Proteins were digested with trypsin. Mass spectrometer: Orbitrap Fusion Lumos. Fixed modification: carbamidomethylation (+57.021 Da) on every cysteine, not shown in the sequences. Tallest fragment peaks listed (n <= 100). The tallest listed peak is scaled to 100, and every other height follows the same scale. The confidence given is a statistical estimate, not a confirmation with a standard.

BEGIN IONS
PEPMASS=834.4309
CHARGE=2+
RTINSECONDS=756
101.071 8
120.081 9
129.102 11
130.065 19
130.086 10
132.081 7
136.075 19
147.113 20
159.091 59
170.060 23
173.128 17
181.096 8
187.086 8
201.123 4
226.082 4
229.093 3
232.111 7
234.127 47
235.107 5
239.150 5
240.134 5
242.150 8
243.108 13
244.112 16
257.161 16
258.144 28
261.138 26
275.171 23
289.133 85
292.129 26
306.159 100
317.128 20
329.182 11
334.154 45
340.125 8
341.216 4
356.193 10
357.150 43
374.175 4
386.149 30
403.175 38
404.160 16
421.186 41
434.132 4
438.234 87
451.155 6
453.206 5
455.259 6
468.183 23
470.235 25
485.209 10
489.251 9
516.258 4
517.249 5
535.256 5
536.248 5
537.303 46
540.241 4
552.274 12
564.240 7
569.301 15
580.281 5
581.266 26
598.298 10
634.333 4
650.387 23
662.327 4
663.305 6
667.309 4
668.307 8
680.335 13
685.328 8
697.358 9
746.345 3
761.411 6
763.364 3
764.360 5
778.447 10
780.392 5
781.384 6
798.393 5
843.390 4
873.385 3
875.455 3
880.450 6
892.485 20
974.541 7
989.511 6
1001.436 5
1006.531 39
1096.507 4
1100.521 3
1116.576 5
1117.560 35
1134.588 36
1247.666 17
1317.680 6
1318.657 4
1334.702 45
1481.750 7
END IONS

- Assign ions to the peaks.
  y1: 147.113
y2: 275.171
y3: 438.234
y4: 537.303
y5: 650.387
y6: 778.447
y7: 892.485
y8: 1006.531
y9: 1134.588
y10: 1247.666
y11: 1334.702
b2: 334.154
b3: 421.186
b5: 662.327
y1-H2O: 129.102
y1-NH3: 130.086
y2-H2O: 257.161
y2-NH3: 258.144
y6-NH3: 761.411
y7-NH3: 875.455
y8-NH3: 989.511
y9-NH3: 1117.560
y11-NH3: 1317.680
b3-H2O: 403.175
b4-H2O: 516.258
b7-NH3: 873.385
b8-NH3: 1001.436
a2: 306.159
a5: 634.333
int(SI-CO): 173.128
int(SI): 201.123
int(NN): 229.093
int(FS): 235.107
int(IQ): 242.150
int(QN): 243.108
int(YQ): 292.129
int(SIQ): 329.182
int(QLV): 341.216
int(IQN): 356.193
int(QNN): 357.150
int(NQLV): 455.259
int(IQNN): 470.235
int(QNNQ): 485.209
imm. Q: 101.071
imm. F: 120.081
imm. Y: 136.075
imm. W: 159.091

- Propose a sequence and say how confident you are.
  1. WFSIQNNQLVYQK: 0.99

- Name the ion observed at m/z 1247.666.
  The identity of the m/z 1247.666 peak is y10: the last 10 residues (IQNNQLVYQK), charge 1+.

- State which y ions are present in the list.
  y1, y2, y3, y4, y5, y6, y7, y8, y9, y10 and y11.

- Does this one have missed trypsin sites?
  None.

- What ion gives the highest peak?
  m/z 306.159 is identified as a2, representing the first 2 residues (WF), charge 1+, minus CO.